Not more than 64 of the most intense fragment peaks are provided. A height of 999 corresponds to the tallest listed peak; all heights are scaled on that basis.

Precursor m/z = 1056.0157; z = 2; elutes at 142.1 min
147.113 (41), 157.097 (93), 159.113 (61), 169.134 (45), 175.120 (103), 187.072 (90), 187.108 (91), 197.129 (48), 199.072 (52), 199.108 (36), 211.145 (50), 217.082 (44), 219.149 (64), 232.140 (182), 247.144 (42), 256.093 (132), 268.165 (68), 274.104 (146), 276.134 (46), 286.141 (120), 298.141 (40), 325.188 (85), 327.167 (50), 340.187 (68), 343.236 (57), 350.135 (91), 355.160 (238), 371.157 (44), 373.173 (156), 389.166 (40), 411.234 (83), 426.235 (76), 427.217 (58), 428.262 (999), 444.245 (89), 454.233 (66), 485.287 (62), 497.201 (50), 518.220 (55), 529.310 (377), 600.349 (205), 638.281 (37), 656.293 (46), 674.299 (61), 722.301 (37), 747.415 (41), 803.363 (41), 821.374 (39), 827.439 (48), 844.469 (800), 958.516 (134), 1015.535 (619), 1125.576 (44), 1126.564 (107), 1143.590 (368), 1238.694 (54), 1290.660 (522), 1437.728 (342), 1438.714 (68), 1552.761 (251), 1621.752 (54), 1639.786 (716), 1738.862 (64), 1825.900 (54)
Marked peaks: b2 at 157.097; internal SV-CO at 159.113; internal PV-CO at 169.134; y1 at 175.120; internal GE at 187.072; internal SV at 187.108; internal PV at 197.129; internal ES-H2O at 199.072; internal TP at 199.108; internal ES at 217.082; y2 at 232.140; internal GES-H2O at 256.093; internal GES at 274.104; internal FQ at 276.134; b3 at 286.141; internal SDF at 350.135; b4-H2O at 355.160; b4 at 373.173; internal SVSD at 389.166; y4-NH3 at 411.234; y4 at 428.262; b5-H2O at 454.233; internal SDFF at 497.201; y5 at 529.310; y6 at 600.349; b7-H2O at 656.293; b7 at 674.299; y7 at 747.415; b8-H2O at 803.363; b8 at 821.374; y8-NH3 at 827.439; y8 at 844.469; y9 at 958.516; y10 at 1015.535; y11-H2O at 1125.576; y11-NH3 at 1126.564; y11 at 1143.590; y12 at 1290.660; y13 at 1437.728; y14 at 1552.761; y15 at 1639.786; y16 at 1738.862; y17 at 1825.900
ID: VGESVSDFFQGNPFATPVGR, 99%
Monoisotopic mass: 2110.0120 Da
Mass error: +2.3 ppm
Backbone bonds with an ion: 17 of 19
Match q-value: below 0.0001
Measured neutral mass: 2110.017 Da
Stretches of unproven order: V1-G2, P17-V18

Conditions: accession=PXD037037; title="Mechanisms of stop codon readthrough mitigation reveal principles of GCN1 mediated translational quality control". Species in the dataset: Caenorhabditis elegans and Homo sapiens. Protease for the digest: trypsin. The spectra come from Q Exactive HF, and fragmentation was by HCD.